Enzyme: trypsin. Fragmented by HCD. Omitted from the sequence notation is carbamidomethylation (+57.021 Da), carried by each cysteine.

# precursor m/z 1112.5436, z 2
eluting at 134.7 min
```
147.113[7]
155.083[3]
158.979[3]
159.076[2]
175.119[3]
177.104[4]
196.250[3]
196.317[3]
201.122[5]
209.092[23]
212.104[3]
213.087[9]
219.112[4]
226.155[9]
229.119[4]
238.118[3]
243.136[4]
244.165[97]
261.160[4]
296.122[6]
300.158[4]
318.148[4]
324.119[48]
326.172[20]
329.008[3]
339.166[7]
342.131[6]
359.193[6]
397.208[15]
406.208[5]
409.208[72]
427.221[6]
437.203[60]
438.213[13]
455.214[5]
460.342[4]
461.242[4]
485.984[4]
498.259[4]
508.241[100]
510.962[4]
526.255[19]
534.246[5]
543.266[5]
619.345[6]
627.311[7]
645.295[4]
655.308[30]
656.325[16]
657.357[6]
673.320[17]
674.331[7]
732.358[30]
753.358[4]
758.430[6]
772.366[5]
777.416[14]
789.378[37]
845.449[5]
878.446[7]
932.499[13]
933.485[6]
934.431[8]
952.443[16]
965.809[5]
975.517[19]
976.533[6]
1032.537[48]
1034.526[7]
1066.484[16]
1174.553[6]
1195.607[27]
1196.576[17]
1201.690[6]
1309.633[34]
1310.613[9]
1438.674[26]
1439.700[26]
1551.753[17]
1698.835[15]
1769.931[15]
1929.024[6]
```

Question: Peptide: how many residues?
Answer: Peptide length = 20 residues.

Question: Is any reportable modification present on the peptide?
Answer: No modification to report.

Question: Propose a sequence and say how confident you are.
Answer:
1) EPDLAFLENYGPTGTFIDPK - almost certain, 99%

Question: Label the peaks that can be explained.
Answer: 147.113 = y1 | 155.083 = internal-GP | 159.076 = internal-TG | 201.122 = internal-DL-CO | 209.092 = b2-H2O | 213.087 = internal-PD | 219.112 = internal-AF | 226.155 = y2-H2O | 229.119 = internal-DL | 243.136 = internal-LE | 244.165 = y2 | 261.160 = internal-FL | 300.158 = internal-DLA | 324.119 = b3-H2O | 326.172 = internal-PDL | 342.131 = b3 | 359.193 = y3 | 397.208 = internal-PDLA | 427.221 = a4 | 437.203 = b4-H2O | 455.214 = b4 | 461.242 = internal-AFLE | 498.259 = a5 | 508.241 = b5-H2O | 526.255 = b5 | 619.345 = y5 | 655.308 = b6-H2O | 657.357 = internal-PDLAFL | 673.320 = b6 | 777.416 = y7 | 975.517 = y9 | 1032.537 = y10 | 1174.553 = b10-H2O | 1195.607 = y11 | 1309.633 = y12 | 1438.674 = y13 | 1551.753 = y14 | 1698.835 = y15

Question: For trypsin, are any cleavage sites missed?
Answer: No site was missed.

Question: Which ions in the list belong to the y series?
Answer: y1, y2, y3, y5, y7, y9, y10, y11, y12, y13, y14 and y15.

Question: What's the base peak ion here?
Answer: The identity of the m/z 508.241 peak is b5-H2O: the first 5 residues (EPDLA), charge 1+ after loss of water.

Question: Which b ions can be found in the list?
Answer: b3, b4, b5 and b6.